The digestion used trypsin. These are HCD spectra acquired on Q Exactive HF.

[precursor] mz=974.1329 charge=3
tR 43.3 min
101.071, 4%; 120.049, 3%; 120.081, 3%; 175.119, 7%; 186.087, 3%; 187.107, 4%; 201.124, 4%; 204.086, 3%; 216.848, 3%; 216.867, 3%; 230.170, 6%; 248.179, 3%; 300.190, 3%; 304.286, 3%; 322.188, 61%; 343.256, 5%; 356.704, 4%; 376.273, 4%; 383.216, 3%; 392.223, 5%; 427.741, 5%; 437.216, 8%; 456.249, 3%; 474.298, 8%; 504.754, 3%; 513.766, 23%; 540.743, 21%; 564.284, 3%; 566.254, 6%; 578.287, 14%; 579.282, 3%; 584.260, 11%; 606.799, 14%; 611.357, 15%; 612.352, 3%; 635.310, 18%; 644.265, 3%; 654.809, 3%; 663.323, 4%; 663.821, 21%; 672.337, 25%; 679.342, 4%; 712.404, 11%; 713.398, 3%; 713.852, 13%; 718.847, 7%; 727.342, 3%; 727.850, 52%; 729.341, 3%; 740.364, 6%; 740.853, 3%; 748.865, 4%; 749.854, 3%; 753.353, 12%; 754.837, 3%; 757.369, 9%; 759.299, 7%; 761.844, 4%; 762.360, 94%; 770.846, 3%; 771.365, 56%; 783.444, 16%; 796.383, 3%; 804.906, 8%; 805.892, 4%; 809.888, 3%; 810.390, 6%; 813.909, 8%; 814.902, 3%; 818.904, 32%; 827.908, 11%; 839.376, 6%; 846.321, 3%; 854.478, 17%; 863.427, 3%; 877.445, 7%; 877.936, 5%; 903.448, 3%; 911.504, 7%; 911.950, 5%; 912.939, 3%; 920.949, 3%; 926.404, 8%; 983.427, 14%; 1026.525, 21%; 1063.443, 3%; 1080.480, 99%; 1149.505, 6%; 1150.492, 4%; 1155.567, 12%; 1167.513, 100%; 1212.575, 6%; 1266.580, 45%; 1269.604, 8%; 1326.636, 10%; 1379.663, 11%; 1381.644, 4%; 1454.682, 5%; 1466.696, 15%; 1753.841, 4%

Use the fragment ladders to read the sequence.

Precursor at m/z 974.1329 and 3+, hence neutral mass 2919.377 Da.

y series read C-terminus first; origin at water plus a proton (19.018):
y1 175.119: +156.101 = R
y2 322.188: +147.069 = F
y3 437.216: +115.028 = D
y4 566.254: +129.038 = E
y5 679.342: +113.088 = L/I
y6 839.376: +160.034 = C(+57.02)
y7 926.404: +87.028 = S
y8 983.427: +57.023 = G
y9 1080.480: +97.053 = P
y10 1167.513: +87.033 = S
y11 1266.580: +99.067 = V
y12 1379.663: +113.083 = L/I
y13 1466.696: +87.033 = S
Difference between MH+ and the last y ion: 1453.69 = a gap, left open

We read the b series from the N-terminus, starting from a proton (1.007):
b1 343.256: +342.249 = L/I with the terminal +229.16
b2 474.298: +131.042 = M
b3 611.357: +137.059 = H
b4 712.404: +101.047 = T
b5 783.444: +71.040 = A
b6 854.478: +71.034 = A
b7 911.504: +57.026 = G
b8 1026.525: +115.021 = D
b9 1155.567: +129.042 = E
b(n) 1269.604: +114.037 = a mass that would fit N, or G + G
b(n) 1326.636: +57.032 = G
b(n) 1454.682: +128.046 = Q

What the steps support is [TMT6plex]-LMHTAAGDE(114.037 Da)GQSLVSPGSC[Carbamidomethyl]LEDFR; they leave the rest open. I and L are not distinguished.

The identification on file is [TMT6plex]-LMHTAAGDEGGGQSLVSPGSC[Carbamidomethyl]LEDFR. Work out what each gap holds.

Gap 114.037 -> GG (114.043)
Calculated mass 2919.369 Da; observed 2919.377 Da.

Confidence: confident, 99%
Peak identities: y10 = 1167.513, y9 = 1080.480, b14-H2O 2+ = 762.360, y2 = 322.188, b14 2+ = 771.365, b13 2+ = 727.850, y11 = 1266.580, b15-H2O 2+ = 818.904, b8 2+ = 513.766, y9 2+ = 540.743, b12 2+ = 663.821, b8 = 1026.525, b11 2+ = 635.310, b6 = 854.478, b5 = 783.444, b3 = 611.357, y13 = 1466.696, y8 = 983.427, b9 2+ = 578.287, b10 2+ = 606.799, b9 = 1155.567, b4 = 712.404, y12 = 1379.663, y10 2+ = 584.260, b15 2+ = 827.908, b12 = 1326.636, y3 = 437.216, b11 = 1269.604, y7 = 926.404, b2 = 474.298, y1 = 175.119, b16 2+ = 877.445, b13-H2O 2+ = 718.847, b7 = 911.504, y6 = 839.376, cleaved tag = 230.170, y4 = 566.254, y10-H2O = 1149.505, b17-H2O 2+ = 911.950, b5 2+ = 392.223, b1 = 343.256, b13 = 1454.682, b6 2+ = 427.741, imm. Q = 101.071, y10-NH3 = 1150.492, b4 2+ = 356.704, int SL = 201.124, y5 = 679.342, int VS = 187.107, b7 2+ = 456.249, y9-NH3 = 1063.443, imm. F = 120.081, b17 2+ = 920.949, b12-H2O 2+ = 654.809, int GQ = 186.087, int SLV = 300.190, b5-H2O 2+ = 383.216